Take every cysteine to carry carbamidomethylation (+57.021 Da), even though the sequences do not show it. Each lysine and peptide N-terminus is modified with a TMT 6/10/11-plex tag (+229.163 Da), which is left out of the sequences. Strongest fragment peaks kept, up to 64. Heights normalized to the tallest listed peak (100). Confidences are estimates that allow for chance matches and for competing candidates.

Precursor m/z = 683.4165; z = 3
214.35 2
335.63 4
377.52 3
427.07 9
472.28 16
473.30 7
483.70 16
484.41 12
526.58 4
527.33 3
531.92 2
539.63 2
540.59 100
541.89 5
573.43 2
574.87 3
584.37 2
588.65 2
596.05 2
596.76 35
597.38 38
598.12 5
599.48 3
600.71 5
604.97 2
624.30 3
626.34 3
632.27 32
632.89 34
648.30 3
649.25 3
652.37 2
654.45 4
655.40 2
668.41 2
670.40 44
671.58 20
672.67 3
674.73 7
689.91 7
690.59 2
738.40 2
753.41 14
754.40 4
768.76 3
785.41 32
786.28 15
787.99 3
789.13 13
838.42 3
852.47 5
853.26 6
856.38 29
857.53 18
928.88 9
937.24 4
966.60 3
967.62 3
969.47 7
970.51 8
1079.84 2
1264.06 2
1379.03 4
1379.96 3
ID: ITPLVVNLLADPTPSIR
Conf.: confident
Chemical formula: C91[13C]4H163N22[15N]O26
Calculated mass: 2047.2244 Da
Precursor mass error: +1.6 ppm
Bonds covered: 10 of 16
From protein: non-specific serine/threonine protein kinase (PAPYR_2019, A0ABQ8UV66)
Protein positions: 647-663
Measured neutral mass: 2047.228 Da
Fragment assignments:
335.63 y6(2+)
472.28 y4
473.30 y4+i
483.70 b7(2+)
540.59 b8(2+)
541.89 y10(2+)
573.43 y5
597.38 b9(2+)
632.89 b10(2+)
648.30 y12(2+)
652.37 y6-18
654.45 b4
655.40 b4+i
670.40 y6
671.58 y6+i
689.91 b11(2+)
738.40 b12(2+)
753.41 b5
785.41 y7
786.28 y7+i
789.13 b13(2+)
838.42 y8-18
852.47 b6
856.38 y8
857.53 y8+i
928.88 b16-18(2+) or b16-17(2+)
966.60 b7
969.47 y9

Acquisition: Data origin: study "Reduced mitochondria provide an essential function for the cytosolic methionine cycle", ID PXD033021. Material from Paratrimastix pyriformis was analysed. Conditions of this sample: material: cells; tmt channels: differential centrifugation subcellular fractions (LOPIT). Protease: trypsin. Spectra from Orbitrap Fusion, fragmentation method CID. Fragments were measured at unit resolution, so match them within 0.5 m/z.